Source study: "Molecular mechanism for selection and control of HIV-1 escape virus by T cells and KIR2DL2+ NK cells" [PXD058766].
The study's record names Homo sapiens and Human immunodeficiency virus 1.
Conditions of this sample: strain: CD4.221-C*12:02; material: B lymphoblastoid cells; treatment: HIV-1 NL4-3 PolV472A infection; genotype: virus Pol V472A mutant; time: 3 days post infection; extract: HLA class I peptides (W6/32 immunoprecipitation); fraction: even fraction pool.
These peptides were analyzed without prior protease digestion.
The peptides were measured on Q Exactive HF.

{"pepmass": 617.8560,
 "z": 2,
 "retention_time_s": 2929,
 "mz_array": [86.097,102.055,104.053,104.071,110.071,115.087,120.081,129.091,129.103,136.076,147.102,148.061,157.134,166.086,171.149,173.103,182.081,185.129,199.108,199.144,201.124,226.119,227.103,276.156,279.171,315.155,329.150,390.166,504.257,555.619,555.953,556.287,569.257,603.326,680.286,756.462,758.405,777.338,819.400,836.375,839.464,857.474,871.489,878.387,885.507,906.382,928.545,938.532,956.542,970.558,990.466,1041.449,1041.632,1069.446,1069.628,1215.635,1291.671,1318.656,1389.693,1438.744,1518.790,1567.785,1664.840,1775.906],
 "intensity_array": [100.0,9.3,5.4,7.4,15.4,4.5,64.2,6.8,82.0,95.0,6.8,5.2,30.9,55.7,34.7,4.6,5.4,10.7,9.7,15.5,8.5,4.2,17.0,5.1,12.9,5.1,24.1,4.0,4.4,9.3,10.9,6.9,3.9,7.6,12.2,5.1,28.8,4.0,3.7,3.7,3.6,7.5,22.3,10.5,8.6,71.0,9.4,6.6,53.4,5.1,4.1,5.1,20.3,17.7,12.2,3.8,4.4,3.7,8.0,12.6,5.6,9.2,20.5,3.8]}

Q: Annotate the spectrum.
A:
| m/z | ion |
|---|---|
| 86.097 | immonium L/I |
| 102.055 | immonium E |
| 120.081 | immonium F |
| 166.086 | y1 |
| 171.149 | a2 |
| 199.144 | b2 |
| 279.171 | y2 |
| 756.462 | b7 |
| 885.507 | b8 |
| 928.545 | a9 |
| 938.532 | b9-18 |
| 956.542 | b9 |
| 1041.632 | a10 |
| 1069.628 | b10 |

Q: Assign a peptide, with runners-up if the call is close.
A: VVKKSDVEAIF, high
Probably co-isolated: RAFEVSENGNL [z=2] - b4 504.257, b5 603.326, b7 819.400, b9 990.466